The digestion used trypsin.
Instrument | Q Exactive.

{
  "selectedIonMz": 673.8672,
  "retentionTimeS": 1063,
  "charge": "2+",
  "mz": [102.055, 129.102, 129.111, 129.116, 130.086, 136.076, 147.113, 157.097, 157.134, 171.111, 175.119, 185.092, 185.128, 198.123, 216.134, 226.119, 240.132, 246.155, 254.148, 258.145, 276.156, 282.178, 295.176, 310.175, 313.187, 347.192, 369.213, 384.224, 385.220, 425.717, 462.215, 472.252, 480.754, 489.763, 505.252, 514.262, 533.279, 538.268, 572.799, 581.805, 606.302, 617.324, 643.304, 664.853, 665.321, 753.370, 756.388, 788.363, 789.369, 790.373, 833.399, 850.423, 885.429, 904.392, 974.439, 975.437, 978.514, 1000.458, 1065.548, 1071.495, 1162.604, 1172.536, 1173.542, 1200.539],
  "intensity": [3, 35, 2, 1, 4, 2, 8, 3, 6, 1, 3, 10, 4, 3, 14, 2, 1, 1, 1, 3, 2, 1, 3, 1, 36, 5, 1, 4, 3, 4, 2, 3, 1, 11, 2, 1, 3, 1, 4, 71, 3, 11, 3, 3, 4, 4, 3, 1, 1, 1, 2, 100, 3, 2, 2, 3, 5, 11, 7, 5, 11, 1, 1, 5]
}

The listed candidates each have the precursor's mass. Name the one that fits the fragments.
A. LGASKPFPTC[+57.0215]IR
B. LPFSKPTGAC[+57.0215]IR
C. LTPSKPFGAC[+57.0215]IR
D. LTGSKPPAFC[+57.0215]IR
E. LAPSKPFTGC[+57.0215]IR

Answer: E
Matched ions (b and y): 3 for A, 2 for B, 2 for C, 2 for D and 16 for E.

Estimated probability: 0.99
Peak labels:
  175.119 y1 +R
  505.252 y4 +GC[+57.0215]I
  606.302 y5 +T
  753.370 y6 +F
  850.423 y7 +P
  425.717 y7++
  978.514 y8 +K
  489.763 y8++
  1065.548 y9 +S
  533.279 y9++
  1162.604 y10 +P
  581.805 y10++
  617.324 y11++ +A
  185.128 b2 +LA
  282.178 b3 +P
  369.213 b4 +S
  833.399 y7-NH3
  480.754 y8-H2O++
  572.799 y10-H2O++
  157.134 a2
  157.097 internal PS-CO
  185.092 internal PS
  198.123 internal SK-H2O
  216.134 internal SK
  295.176 internal PSK-H2O
  313.187 internal PSK
  384.224 internal APSK